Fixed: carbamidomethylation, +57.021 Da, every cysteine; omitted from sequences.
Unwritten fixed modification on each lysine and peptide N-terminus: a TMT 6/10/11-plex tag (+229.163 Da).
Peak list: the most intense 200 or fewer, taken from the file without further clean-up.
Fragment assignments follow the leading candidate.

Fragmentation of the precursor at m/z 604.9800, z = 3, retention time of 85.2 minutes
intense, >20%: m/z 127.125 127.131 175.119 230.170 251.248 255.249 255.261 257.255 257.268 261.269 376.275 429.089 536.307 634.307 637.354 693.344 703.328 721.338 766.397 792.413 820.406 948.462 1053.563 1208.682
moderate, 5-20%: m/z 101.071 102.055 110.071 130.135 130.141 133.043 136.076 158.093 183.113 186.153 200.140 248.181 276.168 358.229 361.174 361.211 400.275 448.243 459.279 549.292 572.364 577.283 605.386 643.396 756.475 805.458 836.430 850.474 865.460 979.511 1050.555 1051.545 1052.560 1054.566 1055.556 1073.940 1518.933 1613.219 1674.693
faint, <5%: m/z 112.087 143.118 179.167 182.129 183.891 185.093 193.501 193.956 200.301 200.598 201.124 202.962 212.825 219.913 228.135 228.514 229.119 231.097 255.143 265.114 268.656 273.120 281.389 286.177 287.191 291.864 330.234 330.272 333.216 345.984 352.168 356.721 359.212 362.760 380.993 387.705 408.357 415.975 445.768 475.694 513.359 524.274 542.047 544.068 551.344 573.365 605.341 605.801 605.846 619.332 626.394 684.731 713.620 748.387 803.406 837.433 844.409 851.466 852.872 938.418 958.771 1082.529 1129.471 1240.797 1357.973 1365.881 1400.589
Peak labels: y1 +K = 376.275 | y2 +C = 536.307 | y2²⁺ = 268.656 | y3 +T = 637.354 | y4 +E = 766.397 | y5 +V = 865.460 | b1 +M = 361.211 | b2 +S = 448.243 | b3 +E = 577.283 | b4 +G = 634.307 | b5 +S = 721.338 | b6 +V = 820.406 | b7 +Q = 948.462 | y4-H2O = 748.387 | b5-H2O = 703.328 | a1 = 333.216 | a3 = 549.292 | a5 = 693.344 | a6 = 792.413 | imm. Q = 101.071 | imm. E = 102.055 | imm. C(cam) = 133.043 | whole tag = 230.170 | reporter ion = 127.125 | reporter ion = 127.131 | reporter ion = 130.135 | reporter ion = 130.141
Best candidate: MSEGSVQVETCK
ID confidence: 0.99
Chemical formula: C69[13C]8H131N17[15N]2O26S2 | Calculated monoisotopic mass: 1811.9163 Da | Error: +1.0 ppm | Intensity explained: 40% | Bonds covered: 11 of 11 | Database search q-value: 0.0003 | Protein's organism: Cyprinodon variegatus | Precursor neutral mass: 1811.918 Da | Order not fixed by the main ion series: none

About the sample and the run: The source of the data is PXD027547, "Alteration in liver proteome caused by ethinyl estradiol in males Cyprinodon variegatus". Sampled organism(s): Cyprinodon variegatus. Liver proteins extracted in urea/thiourea/CHAPS by sonication, acetone precipitated, trypsin digested, TMT10-plex labelled, pooled, high-pH reversed-phase fractionated into 8 fractions; nanoLC (EASY-nLC) ESI-MS/MS on LTQ Orbitrap Elite. Experimental condition: run type: fraction series; material: liver; sex: male; TMT mix: 5 ethinyl estradiol 100 ng/L pools and 5 solvent control (DMSO) pools; time: 7 days exposure. The protein sample was treated with trypsin for digestion. Recorded on LTQ Orbitrap Elite.